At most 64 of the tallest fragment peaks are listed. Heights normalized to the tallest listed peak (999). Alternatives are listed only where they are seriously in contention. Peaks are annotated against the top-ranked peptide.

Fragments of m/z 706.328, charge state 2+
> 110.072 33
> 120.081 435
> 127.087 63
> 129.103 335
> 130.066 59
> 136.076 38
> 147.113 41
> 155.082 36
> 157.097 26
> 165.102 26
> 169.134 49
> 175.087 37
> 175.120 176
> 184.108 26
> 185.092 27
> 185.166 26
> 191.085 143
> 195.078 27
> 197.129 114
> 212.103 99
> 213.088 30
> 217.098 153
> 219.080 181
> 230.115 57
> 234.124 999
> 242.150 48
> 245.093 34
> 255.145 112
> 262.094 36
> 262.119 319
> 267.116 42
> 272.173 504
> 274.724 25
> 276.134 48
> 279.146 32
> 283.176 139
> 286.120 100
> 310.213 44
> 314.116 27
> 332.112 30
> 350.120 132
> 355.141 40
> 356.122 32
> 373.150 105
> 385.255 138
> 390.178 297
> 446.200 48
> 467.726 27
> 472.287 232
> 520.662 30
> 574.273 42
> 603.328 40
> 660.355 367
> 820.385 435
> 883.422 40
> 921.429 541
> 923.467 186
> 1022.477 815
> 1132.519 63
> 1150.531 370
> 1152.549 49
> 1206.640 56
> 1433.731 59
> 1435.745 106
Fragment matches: 175.120 is y1, 272.173 is y2, 385.255 is y3, 472.287 is y4, 603.328 is y5, 660.355 is y6, 820.385 is y7, 921.429 is y8, 1022.477 is y9, 1150.531 is y10, 262.119 is b2, 390.178 is b3, 255.145 is y2-NH3, 1132.519 is y10-H2O, 245.093 is b2-NH3, 373.150 is b3-NH3, 234.124 is a2, 191.085 is internal MS-CO, 212.103 is internal QT-H2O, 219.080 is internal MS, 230.115 is internal QT, 276.134 is internal FQ, 120.081 is imm(F)
Proposed peptides:
1. NFQTTC[Carbamidomethyl]GMSLPR, probability 99%
Modified residues: carbamidomethylation on C6; Matched intensity: 72%; Protein match: Rho GTPase-activating protein 21 (ARHGAP21, Q5T5U3); Location: 598-609; Measured neutral mass: 1410.641 Da

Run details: Origin (species): Homo sapiens. Experimental condition: strain: HEK293T; material: cells; method: Q Exactive, data-dependent MS/MS. The proteins were cleaved with trypsin. The fragmentation method was HCD.